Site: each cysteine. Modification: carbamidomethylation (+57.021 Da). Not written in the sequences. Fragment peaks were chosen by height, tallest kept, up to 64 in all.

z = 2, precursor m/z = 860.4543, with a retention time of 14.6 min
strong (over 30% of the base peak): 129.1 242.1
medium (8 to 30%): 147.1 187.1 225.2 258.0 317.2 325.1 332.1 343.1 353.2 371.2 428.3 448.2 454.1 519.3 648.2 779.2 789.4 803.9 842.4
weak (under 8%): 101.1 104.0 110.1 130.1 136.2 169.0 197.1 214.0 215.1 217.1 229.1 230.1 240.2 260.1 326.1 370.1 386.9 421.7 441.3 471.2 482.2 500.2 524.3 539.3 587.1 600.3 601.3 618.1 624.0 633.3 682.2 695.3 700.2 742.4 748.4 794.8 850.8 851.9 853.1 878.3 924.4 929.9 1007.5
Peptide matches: {"LKTLQEEVMEAMGIK": "99%"}
Modified residues: none | Calculated monoisotopic mass: 1718.8947 Da | Error: -0.4 ppm | Intensity explained: 57% | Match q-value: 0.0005 | Measured neutral mass: 1718.894 Da | Residues the ladder does not order: L4-E6
Assignments: 104.0 = M immonium; 129.1 = y1-H2O; 147.1 = y1; 225.2 = b2-NH3; 242.1 = b2; 260.1 = y2; 317.2 = y3; 325.1 = b3-H2O; 343.1 = b3; 428.3 = a4; 448.2 = y4; 519.3 = y5; 648.2 = y6; 695.3 = b6-H2O; 779.2 = y7; 803.9 = y14++; 842.4 = b7; 924.4 = b8-NH3; 1007.5 = y9

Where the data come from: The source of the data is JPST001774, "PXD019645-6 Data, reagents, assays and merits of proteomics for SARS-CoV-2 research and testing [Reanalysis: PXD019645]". The protein sample was treated with trypsin for digestion. Run on Orbitrap Fusion Lumos. Low-resolution MS/MS; allow 0.5 m/z on fragment masses.